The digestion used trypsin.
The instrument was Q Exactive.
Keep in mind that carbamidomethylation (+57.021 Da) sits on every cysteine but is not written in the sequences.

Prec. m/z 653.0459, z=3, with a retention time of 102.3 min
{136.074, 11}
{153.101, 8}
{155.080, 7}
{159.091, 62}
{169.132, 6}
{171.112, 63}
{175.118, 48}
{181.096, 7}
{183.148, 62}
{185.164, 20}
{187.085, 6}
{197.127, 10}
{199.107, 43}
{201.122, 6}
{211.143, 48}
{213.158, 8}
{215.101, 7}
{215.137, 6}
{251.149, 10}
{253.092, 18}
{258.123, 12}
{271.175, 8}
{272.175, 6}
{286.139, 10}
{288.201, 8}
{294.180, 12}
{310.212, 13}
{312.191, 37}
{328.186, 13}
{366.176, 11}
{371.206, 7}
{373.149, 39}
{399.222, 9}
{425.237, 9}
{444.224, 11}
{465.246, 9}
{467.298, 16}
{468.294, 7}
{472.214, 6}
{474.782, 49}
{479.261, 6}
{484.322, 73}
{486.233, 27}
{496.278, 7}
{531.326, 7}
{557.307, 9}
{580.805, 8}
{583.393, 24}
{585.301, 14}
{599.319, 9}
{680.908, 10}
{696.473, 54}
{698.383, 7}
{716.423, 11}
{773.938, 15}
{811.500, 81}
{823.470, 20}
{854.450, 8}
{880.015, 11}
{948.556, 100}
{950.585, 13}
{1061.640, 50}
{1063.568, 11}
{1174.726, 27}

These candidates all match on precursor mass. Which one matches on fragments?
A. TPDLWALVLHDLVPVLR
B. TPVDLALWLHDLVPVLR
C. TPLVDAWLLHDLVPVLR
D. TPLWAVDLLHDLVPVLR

Option: C; peptide: TPLVDAWLLHDLVPVLR.

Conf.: very high
Peak annotations: y1 (175.118), y2 (288.201), y4 (484.322), y5 (583.393), y6 (696.473), y7 (811.500), y8 (948.556), y8^2+ (474.782), y9 (1061.640), y9^2+ (531.326), y10 (1174.726), y11^2+ (680.908), y12^2+ (716.423), y13^2+ (773.938), y14^2+ (823.470), y15^2+ (880.015), b2 (199.107), b3 (312.191), y2-NH3 (271.175), y4-NH3 (467.298), b2-H2O (181.096), b3-H2O (294.180), a2 (171.112), internal-VP-CO (169.132), internal-PL-CO (183.148), internal-LV-CO (185.164), internal-VP (197.127), internal-PL (211.143), internal-LV (213.158), internal-VD (215.101), internal-LH (251.149), internal-HD (253.092), internal-AW (258.123), internal-VDA (286.139), internal-PLV (310.212), internal-LVD (328.186), internal-LHD (366.176), internal-AWL (371.206), internal-DAW (373.149), internal-LVDA (399.222), internal-PLVD (425.237), internal-HDLV (465.246), internal-VDAW (472.214), internal-LLHD (479.261), internal-DAWL (486.233), internal-PLVDA (496.278), imm. W (159.091)